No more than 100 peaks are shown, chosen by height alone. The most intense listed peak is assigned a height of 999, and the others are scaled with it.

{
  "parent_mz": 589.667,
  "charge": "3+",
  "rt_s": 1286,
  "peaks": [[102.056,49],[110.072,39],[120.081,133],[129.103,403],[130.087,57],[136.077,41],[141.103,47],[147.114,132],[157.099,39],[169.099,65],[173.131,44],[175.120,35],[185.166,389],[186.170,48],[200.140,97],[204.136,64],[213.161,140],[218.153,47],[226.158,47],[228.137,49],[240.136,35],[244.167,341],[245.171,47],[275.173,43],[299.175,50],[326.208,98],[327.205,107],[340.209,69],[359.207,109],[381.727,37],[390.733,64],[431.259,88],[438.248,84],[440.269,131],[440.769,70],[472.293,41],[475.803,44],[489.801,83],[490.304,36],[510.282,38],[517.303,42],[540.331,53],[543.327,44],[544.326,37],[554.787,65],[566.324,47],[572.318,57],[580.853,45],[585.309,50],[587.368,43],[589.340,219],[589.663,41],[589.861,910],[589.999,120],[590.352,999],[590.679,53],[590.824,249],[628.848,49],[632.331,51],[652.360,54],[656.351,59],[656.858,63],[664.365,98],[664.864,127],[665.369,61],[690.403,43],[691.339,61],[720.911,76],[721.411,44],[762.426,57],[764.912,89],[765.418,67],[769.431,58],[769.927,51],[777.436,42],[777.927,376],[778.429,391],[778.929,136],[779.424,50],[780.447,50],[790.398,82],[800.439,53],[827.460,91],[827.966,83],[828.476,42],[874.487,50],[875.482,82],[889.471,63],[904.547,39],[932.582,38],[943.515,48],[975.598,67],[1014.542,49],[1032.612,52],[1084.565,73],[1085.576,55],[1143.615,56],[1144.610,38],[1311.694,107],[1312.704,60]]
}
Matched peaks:
147.11: y1 +K
244.17: y2 +P
652.36: y5 +HRD
780.45: y6 +K
390.73: y6^2+
943.52: y7 +Y
1014.54: y8 +A
628.85: y10^2+ +IE
664.37: y11^2+ +A
720.91: y12^2+ +I
777.93: y13^2+ +N
827.46: y14^2+ +V
213.16: b2 +LV
327.21: b3 +N
762.43: b13^2+
129.10: y1-H2O
130.09: y1-NH3
226.16: y2-H2O
381.73: y6-H2O^2+
185.17: a2
299.18: internal NIA
102.06: imm. E
110.07: imm. H
136.08: imm. Y
186.17: a2 M+1
245.17: y2 M+1
664.86: y11^2+ M+1
665.37: y11^2+ M+2
721.41: y12^2+ M+1
778.43: y13^2+ M+1
778.93: y13^2+ M+2
779.42: y13^2+ M+3
827.97: y14^2+ M+1
Ranking:
* LVNIAIEAYKHRDPK [0.90]
Mods: none
Calculated mass: 1765.9839 Da
Share of listed intensity explained: 38%
Cleavages seen: 11 of 14
Source protein: Carbon monoxide dehydrogenase (DEACI_1305, A0A8S0WZ83)
Location: 399-413
Precursor neutral mass: 1765.979 Da
Order not fixed by the main ion series: I6-E7, H11-D13

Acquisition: Sampled organism(s): Acididesulfobacillus acetoxydans. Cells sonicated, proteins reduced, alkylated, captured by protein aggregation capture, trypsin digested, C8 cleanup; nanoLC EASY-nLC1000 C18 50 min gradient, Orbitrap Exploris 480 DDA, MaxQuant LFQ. Experimental condition: strain: DSM 29876; material: cells; medium: anoxic basal medium with glycerol and yeast extract; time: mid-exponential phase; treatment: sulfate as electron acceptor (20 mM sulfate). The peptides result from digestion with trypsin. These are HCD spectra acquired on Orbitrap Exploris 480.